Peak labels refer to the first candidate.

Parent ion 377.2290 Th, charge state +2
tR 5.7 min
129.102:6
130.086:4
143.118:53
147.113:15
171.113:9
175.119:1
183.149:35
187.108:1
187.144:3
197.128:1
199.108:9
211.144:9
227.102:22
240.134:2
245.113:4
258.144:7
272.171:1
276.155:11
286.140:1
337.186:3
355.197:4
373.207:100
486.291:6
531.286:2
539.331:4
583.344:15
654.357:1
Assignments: 129.10 [y1-H2O]; 130.09 [y1-NH3]; 143.12 [a2]; 147.11 [y1]; 171.11 [b2]; 183.15 [int(PI-CO)]; 197.13 [int(VP)]; 199.11 [int(PE-CO)]; 211.14 [int(PI)]; 227.10 [int(PE)]; 258.14 [y2-H2O]; 276.16 [y2]; 355.20 [y3-H2O]; 373.21 [y3]; 486.29 [y4]; 583.34 [y5]
Assignment: AVPIPEK
Estimated confidence: 98%
Lower-ranked matches: none in contention
Modified residues: none; Formula: C35H60N8O10; Calculated mass: 752.4432 Da; Precursor error: +0.3 ppm; Share of listed intensity explained: 93%; Measured neutral mass: 752.443 Da; Residues whose order the peaks leave open: A1-V2

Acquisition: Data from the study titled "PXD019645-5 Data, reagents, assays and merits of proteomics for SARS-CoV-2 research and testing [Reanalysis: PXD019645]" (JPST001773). The protein sample was treated with trypsin for digestion. Mass spectrometer: Orbitrap Fusion Lumos.